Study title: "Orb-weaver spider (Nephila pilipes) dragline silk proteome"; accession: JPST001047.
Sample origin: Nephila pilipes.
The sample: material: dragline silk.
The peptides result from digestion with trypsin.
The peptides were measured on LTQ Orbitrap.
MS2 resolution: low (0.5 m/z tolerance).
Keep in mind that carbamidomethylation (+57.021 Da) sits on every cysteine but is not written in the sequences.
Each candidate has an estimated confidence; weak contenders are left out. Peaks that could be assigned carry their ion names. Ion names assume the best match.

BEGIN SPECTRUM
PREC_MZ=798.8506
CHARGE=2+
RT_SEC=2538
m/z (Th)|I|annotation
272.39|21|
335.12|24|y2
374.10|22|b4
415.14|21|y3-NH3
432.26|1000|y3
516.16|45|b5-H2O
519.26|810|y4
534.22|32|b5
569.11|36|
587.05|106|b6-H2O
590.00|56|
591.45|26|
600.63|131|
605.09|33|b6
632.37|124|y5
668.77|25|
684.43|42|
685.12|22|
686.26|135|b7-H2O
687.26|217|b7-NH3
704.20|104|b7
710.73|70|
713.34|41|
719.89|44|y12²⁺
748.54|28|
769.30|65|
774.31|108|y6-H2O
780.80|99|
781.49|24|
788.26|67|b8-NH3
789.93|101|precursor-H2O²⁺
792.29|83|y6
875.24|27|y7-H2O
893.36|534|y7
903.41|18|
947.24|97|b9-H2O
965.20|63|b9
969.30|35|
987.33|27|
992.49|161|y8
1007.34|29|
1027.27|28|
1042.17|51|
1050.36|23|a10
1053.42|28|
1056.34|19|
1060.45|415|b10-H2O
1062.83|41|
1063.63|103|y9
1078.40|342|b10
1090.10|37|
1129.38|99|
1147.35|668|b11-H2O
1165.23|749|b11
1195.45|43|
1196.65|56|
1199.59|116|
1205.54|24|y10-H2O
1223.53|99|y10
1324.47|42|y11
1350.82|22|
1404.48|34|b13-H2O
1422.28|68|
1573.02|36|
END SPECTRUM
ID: SANTCAVTCLSPCR
Posterior probability: 0.99
Other candidates: n/a
Mods: only the fixed ones | Error: +0.8 ppm | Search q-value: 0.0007 | Protein match: Spider venom protein (NPIL_275751, A0A8X6U5C5) | Observed mass: 1595.687 Da | Order not fixed by the main ion series: S1-A2, C13-R14